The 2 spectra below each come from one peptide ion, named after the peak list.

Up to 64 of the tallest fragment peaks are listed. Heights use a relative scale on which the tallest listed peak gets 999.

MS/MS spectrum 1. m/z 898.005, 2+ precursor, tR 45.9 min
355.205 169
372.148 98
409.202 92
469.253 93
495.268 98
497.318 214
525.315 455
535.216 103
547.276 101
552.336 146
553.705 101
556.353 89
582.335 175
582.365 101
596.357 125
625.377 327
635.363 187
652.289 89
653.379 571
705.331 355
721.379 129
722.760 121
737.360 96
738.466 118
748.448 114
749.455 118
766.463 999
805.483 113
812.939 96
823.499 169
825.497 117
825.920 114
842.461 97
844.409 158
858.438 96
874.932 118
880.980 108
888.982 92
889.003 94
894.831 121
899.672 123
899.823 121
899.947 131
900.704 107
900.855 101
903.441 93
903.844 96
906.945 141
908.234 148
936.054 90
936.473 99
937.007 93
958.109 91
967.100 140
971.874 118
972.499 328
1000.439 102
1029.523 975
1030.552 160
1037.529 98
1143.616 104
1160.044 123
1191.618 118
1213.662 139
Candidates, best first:
1. GLAIGLGAIGPGIGQGTASGK, 0.85
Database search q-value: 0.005 | Protein: ATP synthase subunit c, chloroplastic (atpH, P10603)
Peak labels:
355.205 169 ?
372.148 98 ?
409.202 92 ?
469.253 93 ?
495.268 98 ?
497.318 214 ?
525.315 455 b6
535.216 103 ?
547.276 101 ?
552.336 146 ?
553.705 101 ?
556.353 89 ?
582.335 175 ?
582.365 101 b7
596.357 125 ?
625.377 327 ?
635.363 187 b8-H2O
652.289 89 ?
653.379 571 b8
705.331 355 y8
721.379 129 ?
722.760 121 ?
737.360 96 ?
738.466 118 ?
748.448 114 b9-H2O
749.455 118 ?
766.463 999 b9
805.483 113 b10-H2O
812.939 96 y19 2+
823.499 169 b10
825.497 117 ?
825.920 114 ?
842.461 97 ?
844.409 158 ?
858.438 96 y10-NH3
874.932 118 ?
880.980 108 ?
888.982 92 ?
889.003 94 precursor-H2O 2+
894.831 121 ?
899.672 123 ?
899.823 121 ?
899.947 131 ?
900.704 107 ?
900.855 101 ?
903.441 93 ?
903.844 96 ?
906.945 141 ?
908.234 148 ?
936.054 90 ?
936.473 99 ?
937.007 93 ?
958.109 91 ?
967.100 140 ?
971.874 118 ?
972.499 328 y11
1000.439 102 ?
1029.523 975 y12
1030.552 160 ?
1037.529 98 ?
1143.616 104 ?
1160.044 123 ?
1191.618 118 ?
1213.662 139 y14

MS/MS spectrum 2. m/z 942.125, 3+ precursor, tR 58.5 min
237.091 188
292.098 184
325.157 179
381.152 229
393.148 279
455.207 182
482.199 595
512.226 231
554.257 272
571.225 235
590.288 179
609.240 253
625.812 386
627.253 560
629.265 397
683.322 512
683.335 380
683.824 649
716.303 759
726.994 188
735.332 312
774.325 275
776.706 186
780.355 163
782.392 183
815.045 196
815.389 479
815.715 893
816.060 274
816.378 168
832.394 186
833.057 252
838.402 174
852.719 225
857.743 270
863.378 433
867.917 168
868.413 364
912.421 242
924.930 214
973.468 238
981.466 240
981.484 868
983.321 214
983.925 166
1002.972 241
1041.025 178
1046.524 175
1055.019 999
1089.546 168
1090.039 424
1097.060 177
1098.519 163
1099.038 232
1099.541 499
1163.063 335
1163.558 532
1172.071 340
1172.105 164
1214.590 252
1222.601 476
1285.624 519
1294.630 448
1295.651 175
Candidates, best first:
1. AGPVENLTFHLADPSANNIFSFTSGFA, 0.90
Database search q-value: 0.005
Peak labels:
237.091 188 ?
292.098 184 ?
325.157 179 ?
381.152 229 ?
393.148 279 ?
455.207 182 ?
482.199 595 ?
512.226 231 ?
554.257 272 ?
571.225 235 ?
590.288 179 b11 2+
609.240 253 ?
625.812 386 b12 2+
627.253 560 ?
629.265 397 y6
683.322 512 ?
683.335 380 b13 2+
683.824 649 ?
716.303 759 y7
726.994 188 ?
735.332 312 ?
774.325 275 ?
776.706 186 ?
780.355 163 ?
782.392 183 b8
815.045 196 ?
815.389 479 ?
815.715 893 ?
816.060 274 ?
816.378 168 ?
832.394 186 ?
833.057 252 ?
838.402 174 ?
852.719 225 ?
857.743 270 ?
863.378 433 y8
867.917 168 b17 2+
868.413 364 ?
912.421 242 b9-NH3
924.930 214 b18 2+
973.468 238 ?
981.466 240 ?
981.484 868 b19 2+
983.321 214 ?
983.925 166 ?
1002.972 241 ?
1041.025 178 ?
1046.524 175 b20-NH3 2+
1055.019 999 b20 2+
1089.546 168 b21-H2O 2+
1090.039 424 b21-NH3 2+
1097.060 177 ?
1098.519 163 b21 2+
1099.038 232 b21 2+ isotope
1099.541 499 b21 2+ 2nd isotope
1163.063 335 b22-H2O 2+
1163.558 532 b22-NH3 2+
1172.071 340 b22 2+
1172.105 164 ?
1214.590 252 ?
1222.601 476 b23 2+
1285.624 519 b25-H2O 2+
1294.630 448 b25 2+
1295.651 175 ?

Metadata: The specimen is from Euglena gracilis. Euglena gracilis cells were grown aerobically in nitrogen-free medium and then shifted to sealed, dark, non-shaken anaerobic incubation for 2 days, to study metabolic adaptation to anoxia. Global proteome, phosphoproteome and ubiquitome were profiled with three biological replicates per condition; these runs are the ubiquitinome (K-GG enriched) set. The sample: strain: NIES-48; material: cells; treatment: aerobic; medium: nitrogen-free modified Cramer-Myers medium pH 3.5; extract: K-epsilon-GG ubiquitin remnant peptide enrichment; method: timsTOF HT, 60 min gradient, DDA. Proteins were proteolysed with trypsin.